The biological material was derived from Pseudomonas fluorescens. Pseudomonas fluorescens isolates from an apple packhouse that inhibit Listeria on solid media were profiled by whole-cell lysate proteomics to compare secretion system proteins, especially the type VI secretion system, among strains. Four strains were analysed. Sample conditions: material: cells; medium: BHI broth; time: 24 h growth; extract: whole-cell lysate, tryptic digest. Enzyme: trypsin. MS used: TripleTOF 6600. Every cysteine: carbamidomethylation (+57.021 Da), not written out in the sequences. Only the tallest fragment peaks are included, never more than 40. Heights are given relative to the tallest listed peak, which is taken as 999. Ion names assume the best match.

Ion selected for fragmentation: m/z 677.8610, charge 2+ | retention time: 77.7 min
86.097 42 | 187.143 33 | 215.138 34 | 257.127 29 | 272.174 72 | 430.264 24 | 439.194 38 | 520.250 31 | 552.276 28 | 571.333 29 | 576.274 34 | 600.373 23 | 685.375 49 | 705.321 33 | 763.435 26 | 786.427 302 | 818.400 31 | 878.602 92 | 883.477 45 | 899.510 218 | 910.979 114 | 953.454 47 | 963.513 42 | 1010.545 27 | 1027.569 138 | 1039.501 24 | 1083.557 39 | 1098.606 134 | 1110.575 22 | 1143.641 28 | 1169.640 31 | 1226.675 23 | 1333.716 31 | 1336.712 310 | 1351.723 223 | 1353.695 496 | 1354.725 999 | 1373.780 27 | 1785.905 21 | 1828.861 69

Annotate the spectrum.
ion	m/z
y2 +PR	272.174
y4 +WL	571.333
y5 +N	685.375
y6 +T	786.427
y7 +I	899.510
y8 +Q	1027.569
y9 +A	1098.606
y10 +A	1169.640
y11 +G	1226.675
b3 +QGA	257.127
b10	1083.557
y8-17	1010.545
b5-17	439.194
b6-17	552.276
b9-17	953.454
precursor	1354.725
immonium L/I	86.097

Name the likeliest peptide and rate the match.
QGAAQITNWLPR - 99%

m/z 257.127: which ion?
The peak at m/z 257.127 is assigned to b3, which represents the first 3 residues (QGA), charge 1+.